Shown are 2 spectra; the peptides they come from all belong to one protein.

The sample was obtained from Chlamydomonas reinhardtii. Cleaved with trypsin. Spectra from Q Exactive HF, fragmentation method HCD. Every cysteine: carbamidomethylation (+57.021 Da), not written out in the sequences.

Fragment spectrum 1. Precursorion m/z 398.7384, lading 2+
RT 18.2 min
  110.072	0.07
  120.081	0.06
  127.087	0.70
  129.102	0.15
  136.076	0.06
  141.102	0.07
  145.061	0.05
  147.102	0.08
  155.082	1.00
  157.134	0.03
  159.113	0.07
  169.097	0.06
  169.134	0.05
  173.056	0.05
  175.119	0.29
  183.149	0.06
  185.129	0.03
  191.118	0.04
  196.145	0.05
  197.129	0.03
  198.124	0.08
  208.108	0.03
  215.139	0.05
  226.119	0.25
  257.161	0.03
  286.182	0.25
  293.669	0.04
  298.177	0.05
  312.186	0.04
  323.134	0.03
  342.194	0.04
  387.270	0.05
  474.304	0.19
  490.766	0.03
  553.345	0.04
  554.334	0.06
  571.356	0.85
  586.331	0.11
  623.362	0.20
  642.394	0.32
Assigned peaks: y1 175.119; y3 387.270; y4 474.304; y5 571.356; y5 2+ 286.182; y6 642.394; b2 155.082; b3 226.119; y2-NH3 257.161; y5-H2O 553.345; y5-NH3 554.334; b3-H2O 208.108; a2 127.087; a3 198.124; internal-PA-CO 141.102; internal-PA 169.097; internal-PSL 298.177
Best hit: GPAPSLVR [99%]

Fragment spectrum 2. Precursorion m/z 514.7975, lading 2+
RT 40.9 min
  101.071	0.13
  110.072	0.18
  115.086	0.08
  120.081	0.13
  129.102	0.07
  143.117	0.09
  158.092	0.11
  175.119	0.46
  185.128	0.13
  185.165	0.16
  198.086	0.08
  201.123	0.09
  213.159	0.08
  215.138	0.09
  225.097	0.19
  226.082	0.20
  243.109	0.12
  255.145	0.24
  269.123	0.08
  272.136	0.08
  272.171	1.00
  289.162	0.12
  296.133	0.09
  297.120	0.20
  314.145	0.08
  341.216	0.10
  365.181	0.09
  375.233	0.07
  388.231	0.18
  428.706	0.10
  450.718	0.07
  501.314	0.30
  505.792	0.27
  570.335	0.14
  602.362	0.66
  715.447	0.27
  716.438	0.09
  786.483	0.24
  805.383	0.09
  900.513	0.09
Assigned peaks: y1 175.119; y2 289.162; y3 388.231; y4 501.314; y5 602.362; y6 715.447; y7 786.483; b2 243.109; b3 314.145; y1-NH3 158.092; y2-NH3 272.136; b2-H2O 225.097; b2-NH3 226.082; b3-H2O 296.133; b3-NH3 297.120; a1 101.071; p-H2O 2+ 505.792; internal-AL 185.128; internal-LV-CO 185.165; internal-LV 213.159; internal-LT 215.138
Best hit: QNALTLVNR [99%]

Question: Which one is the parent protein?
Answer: Uncharacterized protein (CHLRE_04g215250v5, A0A2K3DTS5).